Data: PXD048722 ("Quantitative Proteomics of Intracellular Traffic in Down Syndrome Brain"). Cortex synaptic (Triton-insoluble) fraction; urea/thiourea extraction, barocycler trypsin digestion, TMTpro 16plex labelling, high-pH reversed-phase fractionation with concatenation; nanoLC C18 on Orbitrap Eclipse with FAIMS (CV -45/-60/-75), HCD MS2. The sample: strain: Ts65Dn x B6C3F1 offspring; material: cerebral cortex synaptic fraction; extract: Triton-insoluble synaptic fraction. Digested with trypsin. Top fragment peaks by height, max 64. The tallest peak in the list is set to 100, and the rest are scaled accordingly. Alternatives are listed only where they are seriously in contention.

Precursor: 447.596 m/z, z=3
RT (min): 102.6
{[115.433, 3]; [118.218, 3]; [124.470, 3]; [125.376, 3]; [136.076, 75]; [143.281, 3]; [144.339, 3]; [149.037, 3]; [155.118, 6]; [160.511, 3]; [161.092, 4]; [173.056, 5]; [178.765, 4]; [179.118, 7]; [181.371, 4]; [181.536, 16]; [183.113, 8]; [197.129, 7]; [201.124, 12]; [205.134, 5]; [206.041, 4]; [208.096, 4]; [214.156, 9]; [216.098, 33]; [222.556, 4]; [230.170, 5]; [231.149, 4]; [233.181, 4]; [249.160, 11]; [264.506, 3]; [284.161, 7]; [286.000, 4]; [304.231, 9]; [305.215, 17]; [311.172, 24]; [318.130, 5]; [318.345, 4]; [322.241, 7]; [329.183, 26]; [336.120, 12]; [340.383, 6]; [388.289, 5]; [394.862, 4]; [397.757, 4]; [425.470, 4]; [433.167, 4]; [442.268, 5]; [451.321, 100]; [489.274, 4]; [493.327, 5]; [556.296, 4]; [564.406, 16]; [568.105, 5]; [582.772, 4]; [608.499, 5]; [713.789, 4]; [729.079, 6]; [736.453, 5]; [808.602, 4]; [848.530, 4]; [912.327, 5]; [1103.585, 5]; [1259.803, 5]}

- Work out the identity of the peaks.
  y1 +K[TMTpro] 451.321
y2 +L 564.406
y4 +GD 736.453
b2 +IS 201.124
b3 +Q 329.183
b4 +L 442.268
b2-H2O 183.113
b3-H2O 311.172
GD internal 173.056
SQ internal 216.098
YGD internal 336.120
imm. Y 136.076
cleaved tag 305.215

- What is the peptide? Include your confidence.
  1) ISQLYGDLK[TMTpro] - confident

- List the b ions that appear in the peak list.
  b2, b3 and b4.